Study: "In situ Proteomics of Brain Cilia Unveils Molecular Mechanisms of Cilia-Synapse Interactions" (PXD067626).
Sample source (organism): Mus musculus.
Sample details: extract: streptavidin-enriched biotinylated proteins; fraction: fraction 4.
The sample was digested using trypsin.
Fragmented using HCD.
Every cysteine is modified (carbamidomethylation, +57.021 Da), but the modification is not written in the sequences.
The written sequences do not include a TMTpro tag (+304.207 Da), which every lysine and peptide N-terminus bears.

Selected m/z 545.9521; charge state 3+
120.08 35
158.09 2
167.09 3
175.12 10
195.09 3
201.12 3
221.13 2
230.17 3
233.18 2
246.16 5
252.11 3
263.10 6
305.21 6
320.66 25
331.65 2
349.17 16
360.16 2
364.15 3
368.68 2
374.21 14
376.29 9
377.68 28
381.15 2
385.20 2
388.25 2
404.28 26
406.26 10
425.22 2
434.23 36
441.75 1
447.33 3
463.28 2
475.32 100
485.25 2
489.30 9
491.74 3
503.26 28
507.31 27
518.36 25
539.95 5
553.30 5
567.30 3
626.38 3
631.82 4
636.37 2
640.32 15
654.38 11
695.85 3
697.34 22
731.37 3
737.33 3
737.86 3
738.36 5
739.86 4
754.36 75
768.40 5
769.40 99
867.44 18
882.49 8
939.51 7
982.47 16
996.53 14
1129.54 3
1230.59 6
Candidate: TTFDLGGHEQAR, confident, 99%
Matched intensity: 74% | Cleavages seen: 11 of 11 | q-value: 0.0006 | Protein: Small COPII coat GTPase SAR1A (Sar1a, P36536) | Protein positions: 72-83 | Taxon: Mus musculus | Residues whose order the peaks leave open: none
Interpreted peaks:
120.08 35 imm. F
158.09 2 y1-NH3+
167.09 3 int GH-CO
175.12 10 y1+
195.09 3 int GH
201.12 3 unassigned
221.13 2 unassigned
230.17 3 unassigned
233.18 2 unassigned
246.16 5 y2+
252.11 3 int GGH
263.10 6 int FD
305.21 6 cleaved tag
320.66 25 y5++
331.65 2 unassigned
349.17 16 y6++
360.16 2 unassigned
364.15 3 int TFD
368.68 2 y7-H2O++
374.21 14 y3+
376.29 9 unassigned
377.68 28 y7++
381.15 2 int GGHE
385.20 2 unassigned
388.25 2 unassigned
404.28 26 unassigned
406.26 10 b1+
425.22 2 y8-H2O++
434.23 36 y8++
441.75 1 unassigned
447.33 3 unassigned
463.28 2 unassigned
475.32 100 unassigned
485.25 2 y4-H2O+
489.30 9 b2-H2O+
491.74 3 y9++
503.26 28 y4+
507.31 27 b2+
518.36 25 unassigned
539.95 5 precursor-H2O+++
553.30 5 unassigned
567.30 3 b8++
626.38 3 a3+
631.82 4 b9++
636.37 2 b3-H2O+
640.32 15 y5+
654.38 11 b3+
695.85 3 b10++
697.34 22 y6+
731.37 3 b11++
737.33 3 y7-NH3+
737.86 3 unassigned
738.36 5 unassigned
739.86 4 unassigned
754.36 75 y7+
768.40 5 unassigned
769.40 99 b4+
867.44 18 y8+
882.49 8 b5+
939.51 7 b6+
982.47 16 y9+
996.53 14 b7+
1129.54 3 y10+
1230.59 6 y11+